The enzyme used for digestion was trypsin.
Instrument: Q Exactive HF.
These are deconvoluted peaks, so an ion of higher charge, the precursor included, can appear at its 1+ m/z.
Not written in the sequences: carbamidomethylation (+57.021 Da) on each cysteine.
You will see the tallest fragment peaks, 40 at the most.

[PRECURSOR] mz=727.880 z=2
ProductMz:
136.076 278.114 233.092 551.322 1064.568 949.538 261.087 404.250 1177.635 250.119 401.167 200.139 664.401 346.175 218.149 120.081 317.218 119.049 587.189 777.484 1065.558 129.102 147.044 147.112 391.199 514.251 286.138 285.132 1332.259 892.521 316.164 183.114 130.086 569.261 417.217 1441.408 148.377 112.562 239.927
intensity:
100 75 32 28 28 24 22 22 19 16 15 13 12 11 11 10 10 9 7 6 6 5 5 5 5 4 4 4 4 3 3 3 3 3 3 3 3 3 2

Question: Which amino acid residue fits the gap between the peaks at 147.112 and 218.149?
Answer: For a gap of 71.037, the match is alanine (A), with residue mass 71.037.

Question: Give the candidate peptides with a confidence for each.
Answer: YNLDGDLIFSVAK
Estimated confidence: 99%
Other contenders: nothing close

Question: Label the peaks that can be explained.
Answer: imm(F) 120.081, y1-H2O+ 129.102, y1-NH3+ 130.086, imm(Y) 136.076, y1+ 147.112, y2-H2O+ 200.139, y2+ 218.149, a2+ 250.119, b2-NH3+ 261.087, b2+ 278.114, internal LDG 286.138, y3+ 317.218, b3+ 391.199, internal LDGD 401.167, y4+ 404.250, y5+ 551.322, y6+ 664.401, y7+ 777.484, y8+ 892.521, y9+ 949.538, y10+ 1064.568, y11+ 1177.635